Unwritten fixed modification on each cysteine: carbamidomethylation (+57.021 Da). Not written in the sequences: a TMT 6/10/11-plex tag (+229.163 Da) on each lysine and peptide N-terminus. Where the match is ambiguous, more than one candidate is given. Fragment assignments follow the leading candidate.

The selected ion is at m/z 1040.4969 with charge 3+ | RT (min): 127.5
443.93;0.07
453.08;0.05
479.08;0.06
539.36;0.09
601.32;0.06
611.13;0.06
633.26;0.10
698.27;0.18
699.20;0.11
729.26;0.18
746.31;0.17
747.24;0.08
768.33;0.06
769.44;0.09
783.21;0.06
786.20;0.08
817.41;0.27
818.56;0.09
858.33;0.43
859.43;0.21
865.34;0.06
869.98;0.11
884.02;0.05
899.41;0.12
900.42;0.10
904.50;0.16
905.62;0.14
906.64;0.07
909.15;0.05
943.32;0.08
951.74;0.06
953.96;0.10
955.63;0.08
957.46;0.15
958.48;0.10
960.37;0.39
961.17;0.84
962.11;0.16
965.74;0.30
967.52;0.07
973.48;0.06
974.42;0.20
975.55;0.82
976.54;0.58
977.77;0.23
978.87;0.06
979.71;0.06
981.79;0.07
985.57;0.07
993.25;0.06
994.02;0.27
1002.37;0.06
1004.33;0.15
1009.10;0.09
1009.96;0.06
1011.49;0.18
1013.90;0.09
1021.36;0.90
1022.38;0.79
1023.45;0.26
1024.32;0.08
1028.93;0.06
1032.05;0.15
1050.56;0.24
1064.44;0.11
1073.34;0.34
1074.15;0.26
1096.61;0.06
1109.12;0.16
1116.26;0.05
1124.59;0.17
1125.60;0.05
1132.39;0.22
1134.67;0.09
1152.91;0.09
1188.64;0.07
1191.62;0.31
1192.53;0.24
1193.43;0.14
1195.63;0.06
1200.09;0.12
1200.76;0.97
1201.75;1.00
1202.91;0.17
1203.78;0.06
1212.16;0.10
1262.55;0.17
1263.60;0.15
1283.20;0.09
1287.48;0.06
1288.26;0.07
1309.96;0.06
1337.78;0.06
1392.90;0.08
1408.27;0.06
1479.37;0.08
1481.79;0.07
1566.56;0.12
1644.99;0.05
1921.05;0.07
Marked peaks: 698.27 = y5, 858.33 = y6 +C, 1021.36 = y7 +Y, 1191.62 = y9 +GI, 1262.55 = y10 +A, 783.21 = y13²⁺ +SSE, 960.37 = y17²⁺, 1073.34 = y19²⁺ +PQ, 633.26 = b3 +FQQ, 746.31 = b4 +I, 817.41 = b5 +A, 904.50 = b6 +S, 975.55 = b7 +A, 1200.76 = b9 +PQ, 1004.33 = y7-NH3, 957.46 = b7-H2O, 1337.78 = b11-NH3, 1064.44 = y19-NH3²⁺ or y19-H2O²⁺, 747.24 = b4+i, 818.56 = b5+i, 859.43 = y6+i, 976.54 = b7+i, 1192.53 = y9+i, 1263.60 = y10+i
Proposed peptide: FQQIASAPQPGSLSSEAGIYCCTFDR, probability 0.99
Calculated mass: 3118.4691 Da; Error: -0.1 ppm; Bond coverage: 12 of 25; Species: Paratrimastix pyriformis; Stretches of unproven order: F1-Q3, P8-Q9, P10-L13, S14-E16, G18-I19, C22-R26

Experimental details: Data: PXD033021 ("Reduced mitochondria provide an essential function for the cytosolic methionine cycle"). This one is from Paratrimastix pyriformis. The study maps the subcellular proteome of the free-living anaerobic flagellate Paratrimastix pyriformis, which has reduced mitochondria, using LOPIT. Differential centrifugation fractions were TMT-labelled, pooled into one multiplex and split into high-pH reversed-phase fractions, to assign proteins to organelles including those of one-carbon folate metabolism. Conditions of this sample: material: cells; tmt channels: differential centrifugation subcellular fractions (LOPIT). The digestion used trypsin. MS/MS on Orbitrap Fusion, fragmentation by CID. Fragments were measured at unit resolution, so match them within 0.5 m/z.